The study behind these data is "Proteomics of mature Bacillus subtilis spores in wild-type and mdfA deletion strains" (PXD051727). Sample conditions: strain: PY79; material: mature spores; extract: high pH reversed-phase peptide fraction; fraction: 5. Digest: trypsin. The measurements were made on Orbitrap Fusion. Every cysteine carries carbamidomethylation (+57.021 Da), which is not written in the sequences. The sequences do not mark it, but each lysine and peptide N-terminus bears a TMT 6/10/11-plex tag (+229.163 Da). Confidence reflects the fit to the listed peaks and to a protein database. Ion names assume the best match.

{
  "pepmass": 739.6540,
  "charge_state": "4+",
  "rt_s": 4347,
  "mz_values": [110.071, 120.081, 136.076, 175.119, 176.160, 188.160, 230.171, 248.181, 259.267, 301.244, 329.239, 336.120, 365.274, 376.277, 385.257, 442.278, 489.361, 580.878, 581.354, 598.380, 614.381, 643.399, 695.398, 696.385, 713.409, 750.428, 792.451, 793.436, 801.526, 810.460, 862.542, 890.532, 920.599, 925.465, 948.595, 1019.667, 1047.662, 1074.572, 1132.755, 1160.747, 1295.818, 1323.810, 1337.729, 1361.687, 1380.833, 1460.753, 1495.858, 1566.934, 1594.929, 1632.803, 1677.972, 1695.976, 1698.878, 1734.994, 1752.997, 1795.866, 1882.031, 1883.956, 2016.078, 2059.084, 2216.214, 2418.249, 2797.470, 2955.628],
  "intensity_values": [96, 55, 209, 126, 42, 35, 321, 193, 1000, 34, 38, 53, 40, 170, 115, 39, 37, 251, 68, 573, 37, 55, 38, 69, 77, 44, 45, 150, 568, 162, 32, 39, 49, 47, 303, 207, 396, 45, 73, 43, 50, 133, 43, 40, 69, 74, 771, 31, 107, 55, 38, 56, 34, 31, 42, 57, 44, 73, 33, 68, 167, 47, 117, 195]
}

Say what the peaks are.
- y1, 175.119
- y3, 385.257
- y5, 598.380
- y6, 713.409
- y7, 810.460
- y9, 1074.572
- y12, 1361.687
- y13, 1460.753
- y15, 1632.803
- y16, 1795.866
- b1, 329.239
- b3, 801.526
- b4, 948.595
- b5, 1047.662
- b6, 1160.747
- b6++, 580.878
- b7, 1323.810
- b8, 1380.833
- b9, 1495.858
- b10, 1594.929
- b11, 1695.976
- b12, 1752.997
- b13, 1882.031
- y5-NH3, 581.354
- y6-H2O, 695.398
- y6-NH3, 696.385
- y7-H2O, 792.451
- y7-NH3, 793.436
- b11-H2O, 1677.972
- b12-H2O, 1734.994
- a1, 301.244
- a4, 920.599
- a5, 1019.667
- a6, 1132.755
- a7, 1295.818
- a10, 1566.934
- int YGD, 336.120
- immonium F, 120.081
- immonium Y, 136.076
- cleaved tag, 230.171

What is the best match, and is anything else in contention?
1. VKDFVLYGDVTGETYPDGRPIR - secure, 99%

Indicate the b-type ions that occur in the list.
b1, b3, b4, b5, b6, b7, b8, b9, b10, b11, b12 and b13.

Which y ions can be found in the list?
y1, y3, y5, y6, y7, y9, y12, y13, y15 and y16.